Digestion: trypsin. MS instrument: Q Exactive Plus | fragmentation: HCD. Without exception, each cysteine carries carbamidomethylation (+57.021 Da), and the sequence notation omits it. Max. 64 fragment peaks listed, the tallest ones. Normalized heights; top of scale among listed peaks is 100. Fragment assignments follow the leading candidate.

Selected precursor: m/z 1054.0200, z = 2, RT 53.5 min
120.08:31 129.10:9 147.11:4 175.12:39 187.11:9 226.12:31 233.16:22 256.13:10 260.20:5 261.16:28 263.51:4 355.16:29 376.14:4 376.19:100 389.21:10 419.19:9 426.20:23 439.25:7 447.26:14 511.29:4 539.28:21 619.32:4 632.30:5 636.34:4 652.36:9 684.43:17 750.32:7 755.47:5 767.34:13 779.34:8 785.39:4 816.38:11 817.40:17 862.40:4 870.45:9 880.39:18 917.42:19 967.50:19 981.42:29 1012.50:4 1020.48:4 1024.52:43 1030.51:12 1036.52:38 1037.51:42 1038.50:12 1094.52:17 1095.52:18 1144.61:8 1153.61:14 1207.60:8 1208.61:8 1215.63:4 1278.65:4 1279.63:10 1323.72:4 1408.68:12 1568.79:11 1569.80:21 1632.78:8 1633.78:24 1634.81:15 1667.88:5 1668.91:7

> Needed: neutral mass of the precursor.
Mass (neutral) 2106.025 Da, computed as (m/z − 1.00728) × 2.

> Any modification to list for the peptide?
Yes, list oxidation on M13.

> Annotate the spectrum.
147.11 -> y1 | 389.21 -> y3 | 632.30 -> y5 | 779.34 -> y6 | 880.39 -> y7 | 981.42 -> y8 | 1094.52 -> y9 | 1207.60 -> y10 | 1632.78 -> y14 | 261.16 -> b2 | 376.19 -> b3 | 129.10 -> y1-18 | 816.38 -> y7-64 | 1030.51 -> y9-64 | 1568.79 -> y14-64 | 233.16 -> a2 | 355.16 -> PQE internal | 426.20 -> PQEA internal | 539.28 -> PQEAL internal | 652.36 -> PQEALI internal | 120.08 -> immonium F | 1095.52 -> y9 iso1 | 1208.61 -> y10 iso1

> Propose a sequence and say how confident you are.
FLDVPQEALITTM(+15.99)QDNQK
Probability correct: 99%

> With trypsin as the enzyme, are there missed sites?
Zero.

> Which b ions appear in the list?
b2 and b3.